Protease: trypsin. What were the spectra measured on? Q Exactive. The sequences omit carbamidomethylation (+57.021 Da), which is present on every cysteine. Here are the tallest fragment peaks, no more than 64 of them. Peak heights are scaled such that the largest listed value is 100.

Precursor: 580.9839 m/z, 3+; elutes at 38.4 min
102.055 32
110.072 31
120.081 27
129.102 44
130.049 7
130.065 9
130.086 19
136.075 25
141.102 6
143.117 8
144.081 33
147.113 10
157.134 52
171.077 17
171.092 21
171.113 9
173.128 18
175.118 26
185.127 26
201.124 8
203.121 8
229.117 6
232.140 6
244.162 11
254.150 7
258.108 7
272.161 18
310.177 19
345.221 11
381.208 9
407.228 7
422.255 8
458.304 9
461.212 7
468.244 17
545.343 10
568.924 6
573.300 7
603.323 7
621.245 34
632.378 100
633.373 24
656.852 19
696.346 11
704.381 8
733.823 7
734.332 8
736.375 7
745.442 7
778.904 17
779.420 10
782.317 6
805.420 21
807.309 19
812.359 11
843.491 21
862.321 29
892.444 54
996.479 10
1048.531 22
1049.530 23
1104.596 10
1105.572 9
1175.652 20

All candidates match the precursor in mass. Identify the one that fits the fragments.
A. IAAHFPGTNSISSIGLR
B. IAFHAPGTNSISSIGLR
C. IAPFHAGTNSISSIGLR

C.

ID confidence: 0.99
Peak assignments: 110.072 [imm. H], 120.081 [imm. F], 143.117 [int(IG-CO)], 157.134 [a2], 171.113 [int(IG)], 173.128 [int(SI-CO)], 175.118 [y1], 185.127 [b2], 201.124 [int(SI)], 310.177 [b6-H2O++], 345.221 [y3], 458.304 [y4], 545.343 [y5], 632.378 [y6], 656.852 [y13++], 745.442 [y7], 778.904 [y15++], 805.420 [y16-H2O++], 892.444 [b9-NH3], 996.479 [b10], 1104.596 [y11], 1175.652 [y12]